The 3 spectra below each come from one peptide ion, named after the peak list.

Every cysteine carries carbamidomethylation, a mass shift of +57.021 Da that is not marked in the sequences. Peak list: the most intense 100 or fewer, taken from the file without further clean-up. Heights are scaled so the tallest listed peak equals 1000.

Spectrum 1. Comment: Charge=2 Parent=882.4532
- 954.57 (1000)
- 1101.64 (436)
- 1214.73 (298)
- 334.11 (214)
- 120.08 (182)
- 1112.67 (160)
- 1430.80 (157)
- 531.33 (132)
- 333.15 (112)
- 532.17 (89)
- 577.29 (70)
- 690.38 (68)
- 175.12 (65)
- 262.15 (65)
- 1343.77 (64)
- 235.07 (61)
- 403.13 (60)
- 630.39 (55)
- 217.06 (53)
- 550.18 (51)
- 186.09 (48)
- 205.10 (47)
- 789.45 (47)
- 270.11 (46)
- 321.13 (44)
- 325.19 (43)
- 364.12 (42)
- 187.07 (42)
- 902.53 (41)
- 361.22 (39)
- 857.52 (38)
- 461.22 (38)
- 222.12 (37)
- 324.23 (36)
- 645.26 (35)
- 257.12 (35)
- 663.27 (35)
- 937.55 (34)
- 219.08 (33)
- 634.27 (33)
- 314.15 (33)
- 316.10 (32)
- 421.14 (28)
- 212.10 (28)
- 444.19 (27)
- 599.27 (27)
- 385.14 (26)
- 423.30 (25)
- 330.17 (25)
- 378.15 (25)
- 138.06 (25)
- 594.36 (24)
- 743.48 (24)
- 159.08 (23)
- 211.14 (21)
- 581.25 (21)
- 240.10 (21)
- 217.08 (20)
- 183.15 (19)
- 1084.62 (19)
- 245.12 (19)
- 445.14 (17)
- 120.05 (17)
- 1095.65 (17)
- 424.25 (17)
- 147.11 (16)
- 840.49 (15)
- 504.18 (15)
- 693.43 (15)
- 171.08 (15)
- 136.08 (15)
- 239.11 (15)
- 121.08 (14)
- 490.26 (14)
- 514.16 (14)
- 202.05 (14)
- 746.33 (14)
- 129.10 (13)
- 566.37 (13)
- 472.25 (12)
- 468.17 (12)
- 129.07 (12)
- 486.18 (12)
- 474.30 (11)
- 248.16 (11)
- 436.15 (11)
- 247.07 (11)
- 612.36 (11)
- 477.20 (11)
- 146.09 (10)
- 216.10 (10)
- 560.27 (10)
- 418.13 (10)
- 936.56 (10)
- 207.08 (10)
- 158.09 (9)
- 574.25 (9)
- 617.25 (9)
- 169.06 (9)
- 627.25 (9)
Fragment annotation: 175.12: y1 +R, 262.15: y2 +S, 361.22: y3 +V, 474.30: y4 +L, 531.33: y5 +G, 630.39: y6 +V, 743.48: y7 +L, 857.52: y8 +N, 954.57: y9 +P, 1101.64: y10 +F, 1214.73: y11 +L, 1343.77: y12 +E, 1430.80: y13 +S, 187.07: b2 +DA, 334.11: b3 +M(ox), 421.14: b4 +S, 550.18: b5 +E, 663.27: b6 +L, 158.09: y1-17, 245.12: y2-17, 840.49: y8-17, 936.56: y9-18, 937.55: y9-17, 1084.62: y10-17, 169.06: b2-18, 270.11: b3-64, 316.10: b3-18, 403.13: b4-18, 486.18: b5-64, 532.17: b5-18, 599.27: b6-64, 645.26: b6-18, 746.33: b7-64, 159.08: a2, 207.08: int M(ox)S-28, 212.10: int PN, 217.06: int M(ox)S-18, 217.08: int SE, 219.08: int AM(ox), 235.07: int M(ox)S, 325.19: int PNL, 330.17: int SEL, 364.12: int M(ox)SE, 424.25: int PNLV, 472.25: int LFPN, 477.20: int M(ox)SEL, 594.36: int PNLVGL, 120.08: F immonium, 121.08: F immonium+i
Sequences that fit: {"DAM(ox)SELFPNLVGLVSR": "99%"}
Matched intensity: 73% | Cleavages seen: 14 of 15 | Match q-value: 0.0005 | Neutral mass: 1762.892 Da | Residues the ladder does not order: D1-A2

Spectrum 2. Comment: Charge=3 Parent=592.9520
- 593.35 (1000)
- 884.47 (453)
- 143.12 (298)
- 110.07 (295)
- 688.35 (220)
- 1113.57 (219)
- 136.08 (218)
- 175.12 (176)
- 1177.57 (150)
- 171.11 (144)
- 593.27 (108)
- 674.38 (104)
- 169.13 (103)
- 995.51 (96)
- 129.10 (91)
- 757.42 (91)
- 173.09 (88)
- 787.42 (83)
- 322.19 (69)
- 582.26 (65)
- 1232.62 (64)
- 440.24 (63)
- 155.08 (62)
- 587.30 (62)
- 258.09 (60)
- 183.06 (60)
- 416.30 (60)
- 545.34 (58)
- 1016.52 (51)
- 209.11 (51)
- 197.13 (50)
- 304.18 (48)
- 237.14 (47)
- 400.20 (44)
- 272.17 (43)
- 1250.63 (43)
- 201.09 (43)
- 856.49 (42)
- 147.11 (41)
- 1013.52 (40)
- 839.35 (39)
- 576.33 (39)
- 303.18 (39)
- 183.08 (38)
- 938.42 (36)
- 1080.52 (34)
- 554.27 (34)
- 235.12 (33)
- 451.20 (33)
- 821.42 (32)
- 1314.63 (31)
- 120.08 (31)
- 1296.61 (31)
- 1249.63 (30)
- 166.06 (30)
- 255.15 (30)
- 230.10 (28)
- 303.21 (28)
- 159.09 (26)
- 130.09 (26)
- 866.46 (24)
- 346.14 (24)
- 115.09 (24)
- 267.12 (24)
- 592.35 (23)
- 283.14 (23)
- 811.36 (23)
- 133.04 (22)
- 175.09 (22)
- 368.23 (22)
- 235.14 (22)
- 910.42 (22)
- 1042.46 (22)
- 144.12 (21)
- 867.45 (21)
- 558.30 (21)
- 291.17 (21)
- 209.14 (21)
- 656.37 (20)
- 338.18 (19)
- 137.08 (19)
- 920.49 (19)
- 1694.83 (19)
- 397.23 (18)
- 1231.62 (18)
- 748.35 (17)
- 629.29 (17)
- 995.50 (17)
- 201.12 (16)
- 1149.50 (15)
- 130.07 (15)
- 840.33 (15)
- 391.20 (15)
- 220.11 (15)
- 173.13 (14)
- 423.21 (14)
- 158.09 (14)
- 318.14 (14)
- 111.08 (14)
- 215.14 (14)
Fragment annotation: 175.12: y1 +R, 303.21: y2 +K, 416.30: y3 +L, 545.34: y4 +E, 674.38: y5 +E, 821.42: y6 +M(ox), 920.49: y7 +V, 1080.52: y8 +C, 1177.57: y9 +P, 1314.63: y10 +H, 201.09: b2 +EA, 158.09: y1-17, 656.37: y5-18, 757.42: y6-64, 856.49: y7-64, 1016.52: y8-64, 1113.57: y9-64, 1250.63: y10-64, 1296.61: y10-18, 183.08: b2-18, 346.14: b3-18, 582.26: b5-18, 839.35: b7-18, 938.42: b8-18, 173.09: a2, 400.20: int YVH, 110.07: H immonium, 133.04: C(cam) immonium, 136.08: Y immonium, 111.08: H immonium+i, 137.08: Y immonium+i
Sequences that fit: {"EAYVHPCVM(ox)EELKR": "99%"}
Matched intensity: 33% | Cleavages seen: 11 of 13 | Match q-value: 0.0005 | Neutral mass: 1775.834 Da | Residues the ladder does not order: E1-A2, Y3-V4

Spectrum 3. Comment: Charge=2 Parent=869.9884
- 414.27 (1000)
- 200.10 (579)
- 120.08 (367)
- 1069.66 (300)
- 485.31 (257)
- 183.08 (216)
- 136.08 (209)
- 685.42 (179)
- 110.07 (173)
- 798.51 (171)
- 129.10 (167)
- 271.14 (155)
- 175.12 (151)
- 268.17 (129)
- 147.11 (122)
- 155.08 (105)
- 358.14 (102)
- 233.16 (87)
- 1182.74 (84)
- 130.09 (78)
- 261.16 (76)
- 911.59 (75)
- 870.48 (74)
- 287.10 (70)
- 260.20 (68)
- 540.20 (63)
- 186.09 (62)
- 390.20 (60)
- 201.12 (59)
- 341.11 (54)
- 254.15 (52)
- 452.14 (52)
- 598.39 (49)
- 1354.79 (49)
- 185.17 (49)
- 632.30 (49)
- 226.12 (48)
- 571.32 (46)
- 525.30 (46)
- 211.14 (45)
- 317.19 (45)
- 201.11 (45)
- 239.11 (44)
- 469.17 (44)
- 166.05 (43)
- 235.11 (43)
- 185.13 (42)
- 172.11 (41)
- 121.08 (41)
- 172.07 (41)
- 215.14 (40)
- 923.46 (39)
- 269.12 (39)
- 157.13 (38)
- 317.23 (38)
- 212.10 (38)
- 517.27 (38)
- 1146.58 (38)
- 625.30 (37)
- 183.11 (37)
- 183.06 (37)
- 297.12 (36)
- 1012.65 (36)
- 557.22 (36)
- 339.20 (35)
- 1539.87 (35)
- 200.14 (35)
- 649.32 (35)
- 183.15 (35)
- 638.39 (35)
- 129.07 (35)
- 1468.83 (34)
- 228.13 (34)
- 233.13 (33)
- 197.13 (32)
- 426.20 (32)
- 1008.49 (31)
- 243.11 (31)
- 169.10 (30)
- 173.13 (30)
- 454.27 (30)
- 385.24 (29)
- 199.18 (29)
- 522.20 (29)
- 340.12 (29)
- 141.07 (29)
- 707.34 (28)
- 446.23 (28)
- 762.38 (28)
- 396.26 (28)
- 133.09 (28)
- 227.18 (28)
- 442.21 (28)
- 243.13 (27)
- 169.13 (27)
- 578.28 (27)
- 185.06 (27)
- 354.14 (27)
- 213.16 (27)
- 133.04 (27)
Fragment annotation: 147.11: y1 +K, 260.20: y2 +L, 414.27: y4 +PG, 485.31: y5 +A, 598.39: y6 +L, 685.42: y7 +S, 798.51: y8 +I, 911.59: y9 +I, 1069.66: y11 +GT, 1182.74: y12 +I, 1354.79: y14 +GD, 1468.83: y15 +N, 1539.87: y16 +A, 200.10: b2 +AQ, 271.14: b3 +A, 442.21: b5 +NG, 129.10: y1-18, 130.09: y1-17, 396.26: y4-18, 183.08: b2-17, 540.20: b6-17, 923.46: b10-18, 172.11: a2, 155.08: int PG, 157.13: int LA-28, 169.10: int AP, 172.07: int NG, 173.13: int IS-28, 183.11: int IS-18, 185.13: int LA, 186.09: int AN, 197.13: int TI-18, 199.18: int II-28, 201.12: int IS, 215.14: int TI, 226.12: int APG, 227.18: int II, 243.11: int ANG, 268.17: int PGL, 287.10: int NGD, 339.20: int LAPG, 358.14: int ANGD, 385.24: int IGTI, 201.11: b2+i
Sequences that fit: {"AQANGDIGTIISLAPGLK": "99%"}
Matched intensity: 62% | Cleavages seen: 14 of 17 | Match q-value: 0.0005 | Protein's organism: Spodoptera frugiperda | Neutral mass: 1737.962 Da | Residues the ladder does not order: A1-Q2, G8-T9, P15-G16

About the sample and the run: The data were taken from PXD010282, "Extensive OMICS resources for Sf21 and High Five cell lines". Species in the dataset: Spodoptera frugiperda and Trichoplusia ni. The digest was prepared with trypsin. Charge deconvolution was applied to those fragments whose charge was readable.